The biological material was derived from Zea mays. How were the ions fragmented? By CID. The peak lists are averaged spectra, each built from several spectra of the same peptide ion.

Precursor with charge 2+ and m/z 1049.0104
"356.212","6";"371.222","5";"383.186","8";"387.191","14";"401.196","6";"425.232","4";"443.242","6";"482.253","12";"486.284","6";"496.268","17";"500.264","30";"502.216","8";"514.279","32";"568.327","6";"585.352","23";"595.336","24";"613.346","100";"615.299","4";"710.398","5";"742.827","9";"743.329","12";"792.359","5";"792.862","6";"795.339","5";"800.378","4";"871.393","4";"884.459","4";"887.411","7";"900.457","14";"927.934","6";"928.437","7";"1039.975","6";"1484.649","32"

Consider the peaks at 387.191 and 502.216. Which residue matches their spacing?
The peaks are 115.025 apart, matching aspartate (D) with residue mass 115.027.

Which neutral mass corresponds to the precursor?
Neutral mass: 2096.006 Da; formula: (m/z − 1.00728) × 2.

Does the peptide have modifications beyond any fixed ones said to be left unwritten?
No reportable modification.

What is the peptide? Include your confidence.
- LELSAVPSSYYSGQLDPDR | very high

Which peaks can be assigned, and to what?
356.212 b3, 371.222 int LSAV, 387.191 y3, 401.196 int ELSA, 425.232 b4-18, 443.242 b4, 486.284 a5, 496.268 b5-18, 502.216 y4, 514.279 b5, 585.352 a6, 595.336 b6-18, 613.346 b6, 615.299 y5, 710.398 b7, 742.827 y13^2, 743.329 y13^2 isotope, 792.359 y14^2, 792.862 y14^2 isotope, 800.378 y7, 871.393 y16^2, 884.459 b9, 887.411 y8, 927.934 y17^2, 928.437 y17^2 isotope, 1484.649 y13

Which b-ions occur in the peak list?
b3, b4, b5, b6, b7 and b9.

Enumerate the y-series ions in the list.
y3, y4, y5, y7, y8, y13, y14, y16 and y17.